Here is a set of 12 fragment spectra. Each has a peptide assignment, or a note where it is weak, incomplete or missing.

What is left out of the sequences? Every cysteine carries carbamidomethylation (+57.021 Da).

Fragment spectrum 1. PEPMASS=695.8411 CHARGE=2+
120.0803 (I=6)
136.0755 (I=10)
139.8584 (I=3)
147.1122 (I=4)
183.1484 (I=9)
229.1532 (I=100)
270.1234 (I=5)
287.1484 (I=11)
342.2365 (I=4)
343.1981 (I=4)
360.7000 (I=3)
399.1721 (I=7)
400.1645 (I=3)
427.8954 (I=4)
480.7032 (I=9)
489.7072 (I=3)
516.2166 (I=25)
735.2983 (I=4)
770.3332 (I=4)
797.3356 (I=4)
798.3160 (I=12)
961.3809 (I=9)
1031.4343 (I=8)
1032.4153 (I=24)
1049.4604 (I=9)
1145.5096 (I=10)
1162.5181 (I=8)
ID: none found

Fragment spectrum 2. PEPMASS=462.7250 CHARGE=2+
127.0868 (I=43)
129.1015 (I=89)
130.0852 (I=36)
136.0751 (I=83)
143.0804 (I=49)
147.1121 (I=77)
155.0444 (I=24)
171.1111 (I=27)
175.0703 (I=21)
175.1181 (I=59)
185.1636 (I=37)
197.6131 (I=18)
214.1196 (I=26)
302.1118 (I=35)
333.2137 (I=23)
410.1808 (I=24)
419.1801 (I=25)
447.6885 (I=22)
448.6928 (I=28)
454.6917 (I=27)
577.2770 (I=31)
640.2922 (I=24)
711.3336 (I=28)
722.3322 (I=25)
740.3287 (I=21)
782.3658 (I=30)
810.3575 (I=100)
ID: AAAAGDFSSK [0.75]
Interpreted peaks:
mz,ion
147.1121,y1
640.2922,y6
711.3336,y7
782.3658,y8
143.0804,b2
214.1196,b3
129.1015,y1-H2O
130.0852,y1-NH3

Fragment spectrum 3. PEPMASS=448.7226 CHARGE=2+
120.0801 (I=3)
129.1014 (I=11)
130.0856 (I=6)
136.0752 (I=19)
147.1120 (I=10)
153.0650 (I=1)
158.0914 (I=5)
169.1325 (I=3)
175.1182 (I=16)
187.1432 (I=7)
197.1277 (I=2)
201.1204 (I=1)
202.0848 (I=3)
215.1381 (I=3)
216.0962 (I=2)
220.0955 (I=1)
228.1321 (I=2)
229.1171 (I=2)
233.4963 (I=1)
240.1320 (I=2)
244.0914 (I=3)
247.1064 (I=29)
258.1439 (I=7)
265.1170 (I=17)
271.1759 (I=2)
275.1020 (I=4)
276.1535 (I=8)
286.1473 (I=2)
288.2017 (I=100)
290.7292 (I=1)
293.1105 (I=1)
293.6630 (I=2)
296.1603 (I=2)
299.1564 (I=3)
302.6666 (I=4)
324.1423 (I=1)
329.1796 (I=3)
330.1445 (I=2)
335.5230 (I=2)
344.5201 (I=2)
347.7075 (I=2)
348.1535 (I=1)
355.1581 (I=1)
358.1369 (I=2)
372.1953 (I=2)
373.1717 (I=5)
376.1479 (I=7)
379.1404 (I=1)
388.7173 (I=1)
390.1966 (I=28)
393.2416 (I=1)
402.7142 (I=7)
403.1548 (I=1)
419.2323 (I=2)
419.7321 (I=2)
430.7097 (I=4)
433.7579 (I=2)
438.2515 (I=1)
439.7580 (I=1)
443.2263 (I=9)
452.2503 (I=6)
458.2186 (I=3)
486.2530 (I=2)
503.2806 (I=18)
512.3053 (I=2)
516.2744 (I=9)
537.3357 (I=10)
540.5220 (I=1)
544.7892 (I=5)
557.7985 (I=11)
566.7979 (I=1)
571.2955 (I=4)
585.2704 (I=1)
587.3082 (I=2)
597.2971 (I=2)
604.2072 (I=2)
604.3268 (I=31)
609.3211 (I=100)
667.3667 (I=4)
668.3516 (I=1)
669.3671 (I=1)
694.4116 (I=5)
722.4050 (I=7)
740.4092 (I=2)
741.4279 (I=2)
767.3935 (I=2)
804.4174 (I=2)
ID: EYTLNEK [0.98]
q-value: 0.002
Source protein: Bifunctional glyoxylate cycle protein (icl-1, Q10663)
Interpreted peaks:
mz,ion
147.1120,y1
276.1535,y2
390.1966,y3
503.2806,y4
604.3268,y5
302.6666,y5²⁺
767.3935,y6
293.1105,b2
129.1014,y1-H2O
130.0856,y1-NH3
258.1439,y2-H2O
373.1717,y3-NH3
486.2530,y4-NH3
293.6630,y5-H2O²⁺
275.1020,b2-H2O
376.1479,b3-H2O
265.1170,a2
329.1796,int. TLN
458.2186,int. TLNE
136.0752,Imm-Y

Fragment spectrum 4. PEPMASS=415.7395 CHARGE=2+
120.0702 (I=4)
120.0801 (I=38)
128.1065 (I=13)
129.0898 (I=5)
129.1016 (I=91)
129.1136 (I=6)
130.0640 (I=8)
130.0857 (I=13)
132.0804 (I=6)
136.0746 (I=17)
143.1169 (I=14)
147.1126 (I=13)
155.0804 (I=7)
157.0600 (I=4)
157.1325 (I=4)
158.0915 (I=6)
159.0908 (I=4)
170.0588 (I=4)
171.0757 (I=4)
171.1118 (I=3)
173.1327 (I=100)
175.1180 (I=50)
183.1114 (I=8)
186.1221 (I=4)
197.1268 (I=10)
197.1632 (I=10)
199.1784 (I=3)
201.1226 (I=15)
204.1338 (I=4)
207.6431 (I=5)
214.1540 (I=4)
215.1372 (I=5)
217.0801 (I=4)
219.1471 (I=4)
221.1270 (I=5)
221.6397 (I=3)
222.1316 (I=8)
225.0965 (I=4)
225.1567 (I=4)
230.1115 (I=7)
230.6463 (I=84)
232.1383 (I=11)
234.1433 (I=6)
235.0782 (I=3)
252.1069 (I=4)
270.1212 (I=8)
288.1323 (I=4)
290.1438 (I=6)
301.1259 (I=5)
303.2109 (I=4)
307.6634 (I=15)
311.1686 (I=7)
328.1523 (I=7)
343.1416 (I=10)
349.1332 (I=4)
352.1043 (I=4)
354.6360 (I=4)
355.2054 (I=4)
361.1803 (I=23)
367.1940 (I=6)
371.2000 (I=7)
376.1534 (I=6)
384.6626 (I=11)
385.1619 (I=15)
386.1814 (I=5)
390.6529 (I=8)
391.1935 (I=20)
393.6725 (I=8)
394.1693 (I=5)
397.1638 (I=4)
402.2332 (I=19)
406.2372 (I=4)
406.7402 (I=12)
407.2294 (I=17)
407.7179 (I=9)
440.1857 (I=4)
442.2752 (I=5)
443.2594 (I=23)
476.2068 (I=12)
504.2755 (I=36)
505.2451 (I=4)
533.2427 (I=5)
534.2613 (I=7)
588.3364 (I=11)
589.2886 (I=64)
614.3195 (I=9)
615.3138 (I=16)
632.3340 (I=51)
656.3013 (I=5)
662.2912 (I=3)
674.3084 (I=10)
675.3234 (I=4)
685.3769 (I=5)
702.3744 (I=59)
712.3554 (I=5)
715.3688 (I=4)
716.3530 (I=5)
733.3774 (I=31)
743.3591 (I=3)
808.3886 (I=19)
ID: KILADDR [0.80]
Interpreted peaks:
mz,ion
175.1180,y1
290.1438,y2
476.2068,y4
589.2886,y5
702.3744,y6
158.0915,y1-NH3
225.1567,b2-NH3
129.1136,Imm-R

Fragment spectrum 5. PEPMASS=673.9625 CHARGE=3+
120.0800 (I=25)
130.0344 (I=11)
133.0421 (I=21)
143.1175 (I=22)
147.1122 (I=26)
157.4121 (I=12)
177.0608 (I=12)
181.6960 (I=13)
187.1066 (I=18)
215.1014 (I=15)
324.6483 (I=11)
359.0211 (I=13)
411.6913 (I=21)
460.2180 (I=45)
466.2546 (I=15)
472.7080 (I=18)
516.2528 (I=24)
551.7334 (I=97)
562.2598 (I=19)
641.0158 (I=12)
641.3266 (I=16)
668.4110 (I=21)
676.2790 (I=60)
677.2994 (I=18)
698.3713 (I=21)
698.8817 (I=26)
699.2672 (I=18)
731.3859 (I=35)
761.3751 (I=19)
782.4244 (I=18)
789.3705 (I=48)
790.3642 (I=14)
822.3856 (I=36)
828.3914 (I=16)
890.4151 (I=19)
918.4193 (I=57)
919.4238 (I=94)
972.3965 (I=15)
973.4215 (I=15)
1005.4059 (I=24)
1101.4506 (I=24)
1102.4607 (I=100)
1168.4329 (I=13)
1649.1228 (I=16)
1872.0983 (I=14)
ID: no confident match

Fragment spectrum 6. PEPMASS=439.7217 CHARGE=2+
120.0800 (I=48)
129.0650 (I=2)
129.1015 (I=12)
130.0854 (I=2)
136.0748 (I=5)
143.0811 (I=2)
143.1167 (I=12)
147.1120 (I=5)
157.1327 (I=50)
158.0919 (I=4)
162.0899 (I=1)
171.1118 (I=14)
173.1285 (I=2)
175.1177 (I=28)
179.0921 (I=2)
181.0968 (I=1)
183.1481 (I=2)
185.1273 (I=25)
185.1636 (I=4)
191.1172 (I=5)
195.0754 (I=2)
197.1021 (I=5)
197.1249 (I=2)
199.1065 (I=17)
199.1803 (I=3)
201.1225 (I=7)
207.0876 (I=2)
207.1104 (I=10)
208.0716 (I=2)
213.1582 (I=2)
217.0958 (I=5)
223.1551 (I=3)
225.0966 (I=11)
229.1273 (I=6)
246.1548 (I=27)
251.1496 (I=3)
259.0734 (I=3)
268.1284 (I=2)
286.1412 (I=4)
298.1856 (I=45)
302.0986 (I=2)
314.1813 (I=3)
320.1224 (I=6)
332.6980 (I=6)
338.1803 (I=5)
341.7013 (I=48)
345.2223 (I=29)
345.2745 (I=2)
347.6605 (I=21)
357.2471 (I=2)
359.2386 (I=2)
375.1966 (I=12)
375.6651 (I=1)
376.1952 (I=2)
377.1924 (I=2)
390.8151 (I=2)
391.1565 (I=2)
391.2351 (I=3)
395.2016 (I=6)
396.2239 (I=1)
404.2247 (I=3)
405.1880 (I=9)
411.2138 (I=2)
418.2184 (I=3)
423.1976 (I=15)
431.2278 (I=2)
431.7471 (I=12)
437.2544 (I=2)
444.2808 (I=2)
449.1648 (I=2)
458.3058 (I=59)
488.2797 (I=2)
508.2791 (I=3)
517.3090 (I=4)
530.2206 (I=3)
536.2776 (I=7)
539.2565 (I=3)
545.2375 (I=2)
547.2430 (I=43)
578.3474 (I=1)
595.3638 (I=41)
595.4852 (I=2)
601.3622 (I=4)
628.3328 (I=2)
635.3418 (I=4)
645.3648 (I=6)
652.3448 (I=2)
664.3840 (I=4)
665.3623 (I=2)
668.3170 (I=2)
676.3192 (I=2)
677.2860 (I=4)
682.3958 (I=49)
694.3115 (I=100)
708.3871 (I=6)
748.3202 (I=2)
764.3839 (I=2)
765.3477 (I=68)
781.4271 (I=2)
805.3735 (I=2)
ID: QDFIEAR [0.50]
Interpreted peaks:
mz,ion
175.1177,y1
246.1548,y2
375.1966,y3
488.2797,y4
635.3418,y5
391.1565,b3
158.0919,y1-NH3
229.1273,y2-NH3
120.0800,Imm-F

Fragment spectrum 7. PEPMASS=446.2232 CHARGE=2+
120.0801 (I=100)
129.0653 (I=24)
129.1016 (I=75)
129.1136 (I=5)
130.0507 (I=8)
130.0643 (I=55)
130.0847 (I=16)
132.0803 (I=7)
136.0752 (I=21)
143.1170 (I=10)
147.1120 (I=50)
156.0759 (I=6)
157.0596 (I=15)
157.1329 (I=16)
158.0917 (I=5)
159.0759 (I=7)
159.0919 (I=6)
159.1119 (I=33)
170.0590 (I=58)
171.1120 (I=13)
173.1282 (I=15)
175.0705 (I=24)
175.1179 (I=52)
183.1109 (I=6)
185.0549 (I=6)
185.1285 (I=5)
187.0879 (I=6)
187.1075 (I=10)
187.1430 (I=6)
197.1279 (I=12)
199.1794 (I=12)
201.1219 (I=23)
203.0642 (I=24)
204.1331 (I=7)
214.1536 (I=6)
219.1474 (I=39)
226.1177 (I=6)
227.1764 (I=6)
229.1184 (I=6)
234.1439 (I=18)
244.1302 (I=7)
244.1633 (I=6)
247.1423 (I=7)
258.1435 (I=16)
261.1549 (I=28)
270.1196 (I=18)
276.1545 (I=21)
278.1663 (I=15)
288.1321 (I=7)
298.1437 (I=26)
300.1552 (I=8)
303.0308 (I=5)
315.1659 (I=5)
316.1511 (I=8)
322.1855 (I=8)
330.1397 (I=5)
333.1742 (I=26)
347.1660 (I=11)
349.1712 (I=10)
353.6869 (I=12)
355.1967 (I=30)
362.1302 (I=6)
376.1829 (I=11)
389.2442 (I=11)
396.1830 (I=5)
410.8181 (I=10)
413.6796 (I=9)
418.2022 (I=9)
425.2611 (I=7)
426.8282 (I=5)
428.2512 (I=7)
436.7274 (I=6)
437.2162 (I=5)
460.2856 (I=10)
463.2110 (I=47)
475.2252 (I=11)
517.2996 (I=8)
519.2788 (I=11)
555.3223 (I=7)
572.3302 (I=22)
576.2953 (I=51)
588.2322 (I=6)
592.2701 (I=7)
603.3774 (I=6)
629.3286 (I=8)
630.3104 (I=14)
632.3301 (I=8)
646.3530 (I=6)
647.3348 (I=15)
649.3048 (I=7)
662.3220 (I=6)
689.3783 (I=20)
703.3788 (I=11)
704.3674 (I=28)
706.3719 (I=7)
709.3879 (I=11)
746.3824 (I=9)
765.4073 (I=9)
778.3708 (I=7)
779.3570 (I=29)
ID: DSLLSDNK [0.95]
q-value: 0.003
Source protein: Tudor domain-containing protein (CELE_K02F6.7, O16628)
Interpreted peaks:
mz,ion
147.1120,y1
261.1549,y2
376.1829,y3
463.2110,y4
576.2953,y5
689.3783,y6
203.0642,b2
316.1511,b3
129.1016,y1-H2O
130.0847,y1-NH3
244.1302,y2-NH3
185.0549,b2-H2O
298.1437,b3-H2O
175.0705,a2
437.2162,prec-H2O²⁺

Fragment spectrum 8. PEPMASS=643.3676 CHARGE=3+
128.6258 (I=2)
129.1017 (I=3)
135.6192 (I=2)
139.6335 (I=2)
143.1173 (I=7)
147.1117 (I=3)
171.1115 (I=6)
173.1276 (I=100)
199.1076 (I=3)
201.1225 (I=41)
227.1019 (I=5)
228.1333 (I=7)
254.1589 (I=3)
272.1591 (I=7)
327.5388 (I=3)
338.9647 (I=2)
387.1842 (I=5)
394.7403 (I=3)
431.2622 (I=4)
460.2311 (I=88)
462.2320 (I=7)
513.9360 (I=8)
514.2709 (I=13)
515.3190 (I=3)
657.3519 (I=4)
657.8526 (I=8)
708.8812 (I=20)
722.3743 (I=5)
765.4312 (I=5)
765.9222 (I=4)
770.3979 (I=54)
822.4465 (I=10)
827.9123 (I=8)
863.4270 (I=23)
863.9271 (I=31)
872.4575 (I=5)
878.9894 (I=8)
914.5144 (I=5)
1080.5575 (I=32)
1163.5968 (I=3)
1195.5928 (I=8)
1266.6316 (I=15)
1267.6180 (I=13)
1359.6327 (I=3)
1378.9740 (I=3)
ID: no reliable match

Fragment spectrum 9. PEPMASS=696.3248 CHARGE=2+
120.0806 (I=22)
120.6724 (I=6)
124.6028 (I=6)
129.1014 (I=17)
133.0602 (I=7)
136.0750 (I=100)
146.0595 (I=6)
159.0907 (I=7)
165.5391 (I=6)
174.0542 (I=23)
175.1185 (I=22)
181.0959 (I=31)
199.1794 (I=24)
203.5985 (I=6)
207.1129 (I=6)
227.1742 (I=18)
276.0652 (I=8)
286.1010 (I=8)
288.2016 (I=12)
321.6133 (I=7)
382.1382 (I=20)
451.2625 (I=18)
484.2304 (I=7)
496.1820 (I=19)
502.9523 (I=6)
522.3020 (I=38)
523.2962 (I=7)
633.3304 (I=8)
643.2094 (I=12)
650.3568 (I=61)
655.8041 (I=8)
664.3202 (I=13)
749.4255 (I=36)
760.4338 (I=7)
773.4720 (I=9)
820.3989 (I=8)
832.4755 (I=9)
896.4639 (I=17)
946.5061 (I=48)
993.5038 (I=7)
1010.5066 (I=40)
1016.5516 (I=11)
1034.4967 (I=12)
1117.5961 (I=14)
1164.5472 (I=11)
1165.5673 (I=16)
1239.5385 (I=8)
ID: none found

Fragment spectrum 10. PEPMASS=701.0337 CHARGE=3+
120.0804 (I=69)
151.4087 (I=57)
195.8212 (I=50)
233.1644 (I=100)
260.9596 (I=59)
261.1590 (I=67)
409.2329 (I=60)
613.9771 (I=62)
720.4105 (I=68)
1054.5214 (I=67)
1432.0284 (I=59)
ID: LFFSIAGPTICSSPITPHR [0.60]
Interpreted peaks:
mz,ion
409.2329,y3
720.4105,y6
1054.5214,y9
261.1590,b2
233.1644,a2
120.0804,Imm-F

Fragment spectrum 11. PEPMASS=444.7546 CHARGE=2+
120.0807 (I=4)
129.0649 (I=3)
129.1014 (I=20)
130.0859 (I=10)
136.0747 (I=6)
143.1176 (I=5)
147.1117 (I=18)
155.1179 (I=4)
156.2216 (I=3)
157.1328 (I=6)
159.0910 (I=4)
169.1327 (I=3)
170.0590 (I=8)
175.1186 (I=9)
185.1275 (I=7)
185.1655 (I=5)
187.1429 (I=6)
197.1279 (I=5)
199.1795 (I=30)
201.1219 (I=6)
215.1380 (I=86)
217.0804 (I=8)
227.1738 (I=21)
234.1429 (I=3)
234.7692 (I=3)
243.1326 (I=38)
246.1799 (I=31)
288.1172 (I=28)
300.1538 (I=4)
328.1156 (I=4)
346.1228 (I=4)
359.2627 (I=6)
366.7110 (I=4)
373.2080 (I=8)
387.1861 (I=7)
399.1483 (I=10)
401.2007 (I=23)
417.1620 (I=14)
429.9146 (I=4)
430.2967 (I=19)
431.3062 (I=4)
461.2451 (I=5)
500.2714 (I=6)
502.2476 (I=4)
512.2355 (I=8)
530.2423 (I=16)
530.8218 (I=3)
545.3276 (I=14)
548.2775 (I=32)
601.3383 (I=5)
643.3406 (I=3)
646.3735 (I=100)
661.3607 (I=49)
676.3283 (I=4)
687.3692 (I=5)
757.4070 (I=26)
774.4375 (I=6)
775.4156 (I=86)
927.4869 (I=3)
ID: IETDAIVK [0.99]
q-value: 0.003
Source protein: Autophagic-related protein 16.2 (atg-16.2, Q09406)
Interpreted peaks:
mz,ion
147.1117,y1
246.1799,y2
359.2627,y3
430.2967,y4
545.3276,y5
646.3735,y6
775.4156,y7
243.1326,b2
530.2423,b5
129.1014,y1-H2O
130.0859,y1-NH3
757.4070,y7-H2O
512.2355,b5-H2O
215.1380,a2
502.2476,a5
157.1328,int. AI-CO
185.1275,int. AI
217.0804,int. TD
288.1172,int. TDA
300.1538,int. DAI
346.1228,int. ETD
401.2007,int. TDAI
417.1620,int. ETDA

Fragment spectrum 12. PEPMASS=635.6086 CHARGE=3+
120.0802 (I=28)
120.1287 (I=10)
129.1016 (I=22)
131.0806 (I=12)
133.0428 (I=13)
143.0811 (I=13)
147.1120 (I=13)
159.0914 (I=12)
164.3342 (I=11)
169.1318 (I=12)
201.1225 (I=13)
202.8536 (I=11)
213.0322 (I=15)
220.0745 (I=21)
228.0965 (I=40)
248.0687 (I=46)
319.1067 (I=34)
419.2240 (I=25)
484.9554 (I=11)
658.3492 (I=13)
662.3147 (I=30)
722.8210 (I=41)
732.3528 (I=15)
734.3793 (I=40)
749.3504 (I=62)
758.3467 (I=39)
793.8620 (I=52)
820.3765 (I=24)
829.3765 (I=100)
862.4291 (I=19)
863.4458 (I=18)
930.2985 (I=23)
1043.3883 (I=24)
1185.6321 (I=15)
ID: no reliable match

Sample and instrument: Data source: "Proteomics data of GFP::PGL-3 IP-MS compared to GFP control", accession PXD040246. The sample was taken from Caenorhabditis elegans. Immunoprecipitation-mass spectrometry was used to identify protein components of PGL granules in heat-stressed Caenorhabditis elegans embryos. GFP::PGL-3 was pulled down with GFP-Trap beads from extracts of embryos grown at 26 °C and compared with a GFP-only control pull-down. Sample details: material: embryos; treatment: heat stress (26 °C); extract: GFP-Trap immunoprecipitation. The digestion used trypsin. The measurements used Orbitrap Exploris 480 as the mass spectrometer and HCD for fragmentation.